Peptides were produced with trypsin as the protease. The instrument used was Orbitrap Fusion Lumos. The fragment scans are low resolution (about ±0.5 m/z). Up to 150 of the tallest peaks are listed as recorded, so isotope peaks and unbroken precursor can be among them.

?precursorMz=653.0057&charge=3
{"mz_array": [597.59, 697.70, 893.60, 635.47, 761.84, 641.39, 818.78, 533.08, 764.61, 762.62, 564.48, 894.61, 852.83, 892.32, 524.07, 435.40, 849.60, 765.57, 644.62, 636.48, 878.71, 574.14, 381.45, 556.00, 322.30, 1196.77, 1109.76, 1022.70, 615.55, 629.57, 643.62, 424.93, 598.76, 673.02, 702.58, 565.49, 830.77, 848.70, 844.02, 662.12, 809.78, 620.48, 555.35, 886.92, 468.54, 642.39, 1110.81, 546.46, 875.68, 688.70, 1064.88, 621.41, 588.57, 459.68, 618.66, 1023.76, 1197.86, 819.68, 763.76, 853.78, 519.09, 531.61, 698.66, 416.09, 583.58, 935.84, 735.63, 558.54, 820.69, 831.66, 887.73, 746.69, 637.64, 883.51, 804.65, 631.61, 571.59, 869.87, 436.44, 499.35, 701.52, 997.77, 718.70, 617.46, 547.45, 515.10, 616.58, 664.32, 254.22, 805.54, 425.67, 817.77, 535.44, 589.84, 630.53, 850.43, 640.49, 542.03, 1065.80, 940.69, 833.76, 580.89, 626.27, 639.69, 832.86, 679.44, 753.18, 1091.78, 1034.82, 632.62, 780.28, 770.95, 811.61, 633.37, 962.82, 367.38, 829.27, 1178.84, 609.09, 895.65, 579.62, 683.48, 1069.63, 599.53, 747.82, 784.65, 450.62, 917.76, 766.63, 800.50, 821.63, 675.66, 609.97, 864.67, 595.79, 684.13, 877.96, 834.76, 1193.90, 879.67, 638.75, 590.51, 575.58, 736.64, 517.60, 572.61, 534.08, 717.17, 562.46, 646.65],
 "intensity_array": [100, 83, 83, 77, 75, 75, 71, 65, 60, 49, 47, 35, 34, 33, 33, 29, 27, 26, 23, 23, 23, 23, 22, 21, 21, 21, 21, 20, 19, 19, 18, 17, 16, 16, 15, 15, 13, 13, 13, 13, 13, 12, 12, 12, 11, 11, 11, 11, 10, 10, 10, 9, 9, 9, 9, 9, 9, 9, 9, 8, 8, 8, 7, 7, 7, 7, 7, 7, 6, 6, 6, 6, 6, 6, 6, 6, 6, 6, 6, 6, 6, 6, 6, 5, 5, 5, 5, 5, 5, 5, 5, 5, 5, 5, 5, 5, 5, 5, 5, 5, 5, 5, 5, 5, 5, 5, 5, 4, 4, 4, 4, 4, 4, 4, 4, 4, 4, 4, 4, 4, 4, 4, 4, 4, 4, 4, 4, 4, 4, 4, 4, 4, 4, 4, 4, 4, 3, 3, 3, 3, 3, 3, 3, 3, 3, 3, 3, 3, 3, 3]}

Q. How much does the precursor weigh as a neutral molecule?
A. That works out to 1955.995 Da: (m/z − 1.00728) × 3.

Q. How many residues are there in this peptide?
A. The peptide is 17 residues long.

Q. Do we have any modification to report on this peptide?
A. No reportable modification.

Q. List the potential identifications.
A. PRPPSLLSSEEEAEIFR
Match confidence: 0.99

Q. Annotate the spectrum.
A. 254.22 b2, 322.30 y2, 381.45 b7 2+, 424.93 b8 2+, 435.40 y3, 436.44 y3 13C, 468.54 b9 2+, 524.07 b10-H2O 2+, 533.08 b10 2+, 535.44 b5, 546.46 y4-H2O or y9-H2O 2+, 555.35 y9 2+, 564.48 y4, 565.49 y4 13C, 588.57 b11-H2O 2+, 597.59 b11 2+, 617.46 y5-H2O, 635.47 y5, 636.48 y5 13C, 662.12 b12 2+, 688.70 b13-H2O 2+, 697.70 b13 2+, 761.84 b14 2+, 764.61 y6, 765.57 y6 13C, 809.78 b15-H2O 2+, 818.78 b15 2+, 848.70 b8, 852.83 y15 2+, 892.32 b16 2+, 893.60 y7, 894.61 y7 13C, 1022.70 y8, 1023.76 y8 13C, 1109.76 y9, 1110.81 y9 13C, 1196.77 y10, 1197.86 y10 13C

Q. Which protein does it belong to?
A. Eukaryotic translation initiation factor 3 subunit B (SELMODRAFT_182220, D8SS57), residues 616 to 632 (shared; other genes: 1).

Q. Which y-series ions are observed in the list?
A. y2, y3, y4, y5, y6, y7, y8, y9, y10 and y15.

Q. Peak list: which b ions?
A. b2, b5, b7, b8, b9, b10, b11, b12, b13, b14, b15 and b16.